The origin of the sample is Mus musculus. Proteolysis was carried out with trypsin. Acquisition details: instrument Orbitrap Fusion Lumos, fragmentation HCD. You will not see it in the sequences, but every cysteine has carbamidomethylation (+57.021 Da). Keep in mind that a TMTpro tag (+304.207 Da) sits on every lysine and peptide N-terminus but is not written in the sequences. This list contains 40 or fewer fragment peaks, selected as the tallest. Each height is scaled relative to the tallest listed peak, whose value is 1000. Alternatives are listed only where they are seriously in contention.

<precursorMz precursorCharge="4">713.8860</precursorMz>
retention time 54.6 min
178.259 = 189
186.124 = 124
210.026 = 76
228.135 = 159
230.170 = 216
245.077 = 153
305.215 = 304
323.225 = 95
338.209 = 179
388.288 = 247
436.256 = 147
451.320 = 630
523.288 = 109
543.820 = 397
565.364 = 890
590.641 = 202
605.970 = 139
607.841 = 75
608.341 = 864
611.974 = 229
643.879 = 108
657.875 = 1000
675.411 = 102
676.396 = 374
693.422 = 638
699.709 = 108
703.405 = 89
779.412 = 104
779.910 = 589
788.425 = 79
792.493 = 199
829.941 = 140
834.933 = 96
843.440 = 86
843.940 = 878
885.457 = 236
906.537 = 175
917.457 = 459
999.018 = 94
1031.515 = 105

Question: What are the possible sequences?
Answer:
1) MSMKEVDEQM(+15.99)LNVQNK, 0.99

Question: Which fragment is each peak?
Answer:
ion	m/z
y1	451.320
y2	565.364
y3	693.422
y4	792.493
y5	906.537
b1	436.256
b2	523.288
b4++	543.820
b5++	608.341
b6++	657.875
b8++	779.910
b9++	843.940
b10++	917.457
y3-H2O	675.411
y3-NH3	676.396
b9-H2O++	834.933
int LN	228.135
int DE	245.077
cleaved tag	305.215

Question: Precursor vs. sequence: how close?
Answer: Since the calculated m/z is 713.8839, the error works out to +3.0 ppm.